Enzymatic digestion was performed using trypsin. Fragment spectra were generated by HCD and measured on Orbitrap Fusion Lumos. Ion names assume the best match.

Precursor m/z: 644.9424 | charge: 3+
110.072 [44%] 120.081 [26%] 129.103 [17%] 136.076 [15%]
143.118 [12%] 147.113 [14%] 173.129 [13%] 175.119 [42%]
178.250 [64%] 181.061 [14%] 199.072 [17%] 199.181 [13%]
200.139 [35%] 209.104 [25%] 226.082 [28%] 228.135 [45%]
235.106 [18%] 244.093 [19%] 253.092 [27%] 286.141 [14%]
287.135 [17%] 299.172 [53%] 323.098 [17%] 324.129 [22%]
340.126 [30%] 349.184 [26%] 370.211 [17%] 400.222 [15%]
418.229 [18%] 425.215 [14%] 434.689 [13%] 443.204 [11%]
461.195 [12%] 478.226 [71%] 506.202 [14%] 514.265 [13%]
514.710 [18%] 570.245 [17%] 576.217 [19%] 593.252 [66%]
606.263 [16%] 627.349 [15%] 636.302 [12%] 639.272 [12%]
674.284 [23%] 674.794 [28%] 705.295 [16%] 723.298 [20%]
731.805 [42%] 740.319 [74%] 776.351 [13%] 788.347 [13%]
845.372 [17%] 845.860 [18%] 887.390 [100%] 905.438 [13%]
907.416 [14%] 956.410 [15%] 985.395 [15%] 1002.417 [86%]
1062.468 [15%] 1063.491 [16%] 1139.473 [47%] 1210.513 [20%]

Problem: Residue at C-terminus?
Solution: R, arginine.

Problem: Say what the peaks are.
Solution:
- 175.119: y_1 +R
- 349.184: y_3 +SS
- 478.226: y_4 +E
- 593.252: y_5 +D
- 740.319: y_6 +F
- 887.390: y_7 +F
- 1002.417: y_8 +D
- 1139.473: y_9 +H
- 570.245: y_9²⁺
- 1210.513: y_10 +A
- 674.284: y_11²⁺ +H
- 731.805: y_12²⁺ +D
- 788.347: y_13²⁺ +I
- 845.372: y_14²⁺ +N
- 244.093: b_2 +EN
- 723.298: b_6
- 461.195: y_4-NH3
- 985.395: y_8-NH3
- 226.082: b_2-H2O
- 340.126: b_3-H2O
- 705.295: b_6-H2O
- 514.710: b_9-H2O²⁺
- 639.272: parent-NH3³⁺
- 200.139: int(NI-CO)
- 209.104: int(HA)
- 228.135: int(NI)
- 253.092: int(DH)
- 324.129: int(DHA)
- 110.072: imm H
- 120.081: imm F

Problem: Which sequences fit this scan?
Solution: ENNIDHAHDFFDESSR
Conf.: 99%

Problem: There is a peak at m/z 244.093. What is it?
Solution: Peak m/z 244.093 -> b_2: the first 2 residues (EN), charge 1+.

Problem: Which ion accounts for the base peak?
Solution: The peak at m/z 887.390 is the ion y_7, which here means the last 7 residues (FFDESSR), charge 1+.

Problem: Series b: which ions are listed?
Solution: b2 and b6.